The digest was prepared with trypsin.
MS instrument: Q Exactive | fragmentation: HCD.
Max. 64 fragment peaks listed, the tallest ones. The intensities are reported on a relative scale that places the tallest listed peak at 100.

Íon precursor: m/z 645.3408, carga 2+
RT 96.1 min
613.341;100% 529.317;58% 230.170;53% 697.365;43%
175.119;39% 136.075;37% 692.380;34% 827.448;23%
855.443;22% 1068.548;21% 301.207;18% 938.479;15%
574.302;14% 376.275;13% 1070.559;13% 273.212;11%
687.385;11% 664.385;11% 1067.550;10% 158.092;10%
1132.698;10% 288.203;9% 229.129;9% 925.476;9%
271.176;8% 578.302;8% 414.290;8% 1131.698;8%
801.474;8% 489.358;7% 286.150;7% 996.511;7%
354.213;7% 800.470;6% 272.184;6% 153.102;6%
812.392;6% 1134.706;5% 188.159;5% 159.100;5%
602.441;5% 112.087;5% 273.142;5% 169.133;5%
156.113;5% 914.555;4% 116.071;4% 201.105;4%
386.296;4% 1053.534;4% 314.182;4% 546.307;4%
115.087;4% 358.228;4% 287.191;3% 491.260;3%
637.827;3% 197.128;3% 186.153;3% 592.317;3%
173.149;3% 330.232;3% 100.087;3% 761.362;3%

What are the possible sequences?
(tmt)-ALDYYM(ox)LR (prob. 99%)

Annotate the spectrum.
- 175.119: y1
- 288.203: y2
- 761.362: y5
- 301.207: b1
- 414.290: b2
- 529.317: b3
- 692.380: b4
- 855.443: b5
- 158.092: y1-17
- 271.176: y2-17
- 697.365: y5-64
- 812.392: y6-64
- 925.476: y7-64
- 938.479: b6-64
- 273.212: a1
- 386.296: a2
- 664.385: a4
- 827.448: a5
- 613.341: parent-64(2+)
- 112.087: immonium R-17
- 136.075: immonium Y
- 230.170: intact tag
Likely interfering peptide: (tmt)-GASEIILK(tmt) (2+), giving b2 358.228, y1 376.275, y2 489.358, b4 574.302, y3 602.441, b5 687.385, b6 800.470